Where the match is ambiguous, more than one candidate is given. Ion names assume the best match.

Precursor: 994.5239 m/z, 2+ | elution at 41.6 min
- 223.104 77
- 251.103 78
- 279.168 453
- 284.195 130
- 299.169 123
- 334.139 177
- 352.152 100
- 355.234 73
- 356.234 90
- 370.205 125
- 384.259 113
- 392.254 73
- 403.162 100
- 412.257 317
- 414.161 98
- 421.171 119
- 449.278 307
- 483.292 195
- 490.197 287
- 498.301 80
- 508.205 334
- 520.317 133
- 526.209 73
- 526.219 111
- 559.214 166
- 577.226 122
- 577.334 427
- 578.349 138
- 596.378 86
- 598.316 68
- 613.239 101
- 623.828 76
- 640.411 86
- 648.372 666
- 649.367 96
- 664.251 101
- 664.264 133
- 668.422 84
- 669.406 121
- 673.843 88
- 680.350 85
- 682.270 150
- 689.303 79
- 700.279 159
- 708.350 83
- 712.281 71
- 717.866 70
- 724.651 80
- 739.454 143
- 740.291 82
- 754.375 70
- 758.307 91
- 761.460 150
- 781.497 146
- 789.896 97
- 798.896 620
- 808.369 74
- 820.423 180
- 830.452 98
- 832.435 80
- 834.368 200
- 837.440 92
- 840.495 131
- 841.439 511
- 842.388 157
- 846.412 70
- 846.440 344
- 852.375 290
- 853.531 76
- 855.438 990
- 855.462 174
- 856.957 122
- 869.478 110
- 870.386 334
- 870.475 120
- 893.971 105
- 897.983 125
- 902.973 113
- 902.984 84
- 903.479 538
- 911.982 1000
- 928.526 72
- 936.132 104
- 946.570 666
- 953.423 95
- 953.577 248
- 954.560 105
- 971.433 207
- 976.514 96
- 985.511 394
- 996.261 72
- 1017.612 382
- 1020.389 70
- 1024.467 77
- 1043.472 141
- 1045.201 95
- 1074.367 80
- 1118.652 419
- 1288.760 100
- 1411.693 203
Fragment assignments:
y2	279.168
y3	392.254
y4	449.278
y5	520.317
y6	577.334
y7	648.372
y8	761.460
y10	946.570
y11	1017.612
y12	1118.652
y14	1288.760
y19++	869.478
b2	251.103
b3	352.152
b5	526.219
b6	613.239
b7	700.279
b9	870.386
b10	971.433
b15	1411.693
b18++	798.896
b19++	855.438
b20++	911.982
b3-H2O	334.139
b4-H2O	421.171
b5-H2O	508.205
b7-H2O	682.270
b9-H2O	852.375
b10-H2O	953.423
b11-H2O	1024.467
b18-H2O++	789.896
b19-H2O++	846.440
b20-H2O++	902.973
b20-NH3++	903.479
a2	223.104
a9	842.388
prec-H2O++	985.511
internal GLL	284.195
internal GAGL	299.169
internal AGLL	355.234
Possible identities:
- YSTSSSSGLTAGKIAGAGLLF | confident
Chemical formula: C88H142N22O30
Explained intensity: 61%
Bond coverage: 16 of 20
Protein match: MICOS complex subunit Mic60 (Immt, Q8CAQ8)
Location: 33-53
Taxon: Mus musculus
Order not shown by the fragments: Y1-S2, G8-L9, G12-K13

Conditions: The material is from Mus musculus. Sample details: material: kidney; extract: endogenous peptide extract. Sample preparation did not include digestion with a protease. MS used: timsTOF HT.